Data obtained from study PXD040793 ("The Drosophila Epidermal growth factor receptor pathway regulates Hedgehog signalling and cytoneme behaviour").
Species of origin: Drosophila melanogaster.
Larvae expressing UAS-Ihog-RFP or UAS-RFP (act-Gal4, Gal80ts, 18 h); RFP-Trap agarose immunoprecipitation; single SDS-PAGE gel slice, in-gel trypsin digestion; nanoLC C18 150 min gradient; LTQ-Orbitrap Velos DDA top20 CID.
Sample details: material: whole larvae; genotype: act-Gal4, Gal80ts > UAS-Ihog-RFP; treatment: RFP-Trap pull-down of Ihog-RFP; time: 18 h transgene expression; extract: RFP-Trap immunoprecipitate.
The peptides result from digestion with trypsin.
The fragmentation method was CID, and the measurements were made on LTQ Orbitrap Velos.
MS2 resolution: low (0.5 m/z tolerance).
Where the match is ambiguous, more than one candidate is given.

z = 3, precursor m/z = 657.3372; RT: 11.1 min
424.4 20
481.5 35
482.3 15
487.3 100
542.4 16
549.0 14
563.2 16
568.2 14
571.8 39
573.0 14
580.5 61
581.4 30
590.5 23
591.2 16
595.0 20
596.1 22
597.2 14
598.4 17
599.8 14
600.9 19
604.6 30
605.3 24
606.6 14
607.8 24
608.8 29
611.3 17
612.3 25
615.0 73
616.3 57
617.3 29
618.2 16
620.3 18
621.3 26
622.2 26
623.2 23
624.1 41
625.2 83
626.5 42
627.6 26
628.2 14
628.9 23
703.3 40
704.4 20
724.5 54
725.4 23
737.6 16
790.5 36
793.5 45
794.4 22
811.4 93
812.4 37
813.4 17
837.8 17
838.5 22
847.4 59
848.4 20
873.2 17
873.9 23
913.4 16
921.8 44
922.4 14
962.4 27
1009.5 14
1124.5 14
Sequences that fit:
1) KPAAQEVSPTNGSSEPSKR | high, 99%
Formula: C81H136N26O31
Calculated monoisotopic mass: 1968.9865 Da
Precursor mass error: +1.7 ppm
Explained intensity: 51%
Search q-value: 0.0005
Residues the ladder does not order: A3-E6, P9-T10, P16-R19
Peak assignments: 424.4: y8(2+) | 481.5: y9(2+) | 487.3: y4 | 580.5: y11(2+) | 615.0: y18(3+) or y12-H2O(2+) | 616.3: y5 | 617.3: y5 13C | 624.1: y12(2+) | 625.2: b6 | 703.3: y6 | 704.4: y6 13C | 724.5: b7 | 725.4: b7 13C | 790.5: y7 | 811.4: b8 | 812.4: b8 13C | 847.4: y8 | 848.4: y8 13C | 873.2: y17(2+) | 921.8: y18(2+) | 1009.5: b10